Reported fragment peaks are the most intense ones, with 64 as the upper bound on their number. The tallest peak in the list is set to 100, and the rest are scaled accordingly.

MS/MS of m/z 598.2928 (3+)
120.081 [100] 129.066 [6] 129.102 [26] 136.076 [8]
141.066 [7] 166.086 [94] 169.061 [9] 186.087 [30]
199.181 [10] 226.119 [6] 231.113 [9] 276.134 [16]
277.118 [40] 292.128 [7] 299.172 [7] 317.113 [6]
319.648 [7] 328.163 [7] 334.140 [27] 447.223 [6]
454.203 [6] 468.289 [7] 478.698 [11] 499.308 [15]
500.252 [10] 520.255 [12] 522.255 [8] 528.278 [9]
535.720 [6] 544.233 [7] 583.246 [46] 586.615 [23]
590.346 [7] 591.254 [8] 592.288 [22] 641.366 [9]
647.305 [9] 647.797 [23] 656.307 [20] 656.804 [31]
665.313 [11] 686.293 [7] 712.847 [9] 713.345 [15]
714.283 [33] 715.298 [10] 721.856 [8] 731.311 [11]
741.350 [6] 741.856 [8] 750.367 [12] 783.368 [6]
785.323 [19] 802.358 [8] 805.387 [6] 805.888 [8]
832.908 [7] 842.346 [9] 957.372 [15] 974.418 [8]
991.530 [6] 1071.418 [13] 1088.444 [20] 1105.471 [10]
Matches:
1. QGEREMAGDNKLLGQF (99%)
Elemental formula: C75H121N23O26S
Calculated monoisotopic mass: 1791.8574 Da
Matched intensity: 71%
Protein match: Stress-70 protein, mitochondrial (HSPA9, P38646)
Residues: 488-503
Taxon: Homo sapiens
Measured neutral mass: 1791.857 Da
Order not shown by the fragments: E3-M6, G8-N10, K11-L12
Fragment assignments: imm F = 120.081 | y1 = 166.086 | b5-NH3 = 583.246 | y2-NH3 = 277.118 | b6-NH3 = 714.283 | b12-NH3++ = 656.804 | b2 = 186.087 | y3-NH3 = 334.140 | parent-H2O+++ = 592.288 | b10 = 1088.444 | b12-H2O++ = 656.307 | b7-NH3 = 785.323 | y2-H2O = 276.134 | b9-NH3 = 957.372 | b13-NH3++ = 713.345 | b10-NH3 = 1071.418 | b14++ = 750.367 | b12++ = 665.313 | b6 = 731.311 | b9-H2O++ = 478.698 | b13-H2O++ = 712.847 | b2-NH3 = 169.061 | b8-NH3 = 842.346 | b15-NH3++ = 805.888 | b13++ = 721.856 | b7 = 802.358 | b14-NH3++ = 741.856 | b5-NH3++ = 292.128 | y15++ = 832.908 | internal LGQ = 299.172 | b4-NH3 = 454.203 | internal AG = 129.066 | b15-H2O++ = 805.387 | y9 = 991.530 | y4-NH3 = 447.223 | b10-H2O++ = 535.720

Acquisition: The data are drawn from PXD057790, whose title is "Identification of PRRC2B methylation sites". Species sampled: Homo sapiens. Recorded for this sample: strain: HEK 293T; extract: chymotrypsin digest. Protease used: chymotrypsin. Spectra were recorded on Q Exactive using HCD fragmentation.